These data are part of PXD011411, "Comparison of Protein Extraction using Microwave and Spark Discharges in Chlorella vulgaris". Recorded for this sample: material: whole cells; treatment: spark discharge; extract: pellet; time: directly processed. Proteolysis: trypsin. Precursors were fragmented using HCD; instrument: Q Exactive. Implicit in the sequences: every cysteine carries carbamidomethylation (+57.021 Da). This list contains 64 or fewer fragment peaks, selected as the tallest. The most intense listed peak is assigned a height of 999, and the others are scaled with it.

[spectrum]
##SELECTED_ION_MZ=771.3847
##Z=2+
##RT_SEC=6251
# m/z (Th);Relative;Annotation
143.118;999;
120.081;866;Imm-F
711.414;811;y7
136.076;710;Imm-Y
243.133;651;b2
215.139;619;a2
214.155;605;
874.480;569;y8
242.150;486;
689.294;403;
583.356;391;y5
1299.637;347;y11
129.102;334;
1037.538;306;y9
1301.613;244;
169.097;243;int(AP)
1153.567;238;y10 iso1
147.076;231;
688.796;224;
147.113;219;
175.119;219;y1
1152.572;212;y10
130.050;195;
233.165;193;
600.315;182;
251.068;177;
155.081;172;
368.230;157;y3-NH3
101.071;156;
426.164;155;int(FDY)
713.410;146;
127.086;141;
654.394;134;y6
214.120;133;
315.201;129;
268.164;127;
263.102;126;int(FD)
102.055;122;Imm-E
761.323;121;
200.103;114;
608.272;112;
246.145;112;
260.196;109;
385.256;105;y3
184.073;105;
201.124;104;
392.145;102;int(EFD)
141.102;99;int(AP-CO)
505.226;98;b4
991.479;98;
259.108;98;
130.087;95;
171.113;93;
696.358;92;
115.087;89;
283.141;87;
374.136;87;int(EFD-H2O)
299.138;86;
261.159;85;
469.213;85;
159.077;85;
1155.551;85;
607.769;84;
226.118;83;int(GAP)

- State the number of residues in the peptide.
  Residues: 13.

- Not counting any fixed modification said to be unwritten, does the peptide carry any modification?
  The answer is no.

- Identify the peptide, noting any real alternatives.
  IEFDYYGAPTPLR
Estimated confidence: high, 99%
Other contenders: none

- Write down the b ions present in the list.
  b2 and b4.

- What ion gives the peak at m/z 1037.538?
  m/z 1037.538 = y9; the last 9 residues (YYGAPTPLR), charge 1+.

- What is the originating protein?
  Ribosome-recycling factor, chloroplastic (D9Q98_005499, A0A9D4TM65), residues 106 to 118.

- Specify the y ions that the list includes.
  y1, y3, y5, y6, y7, y8, y9, y10 and y11.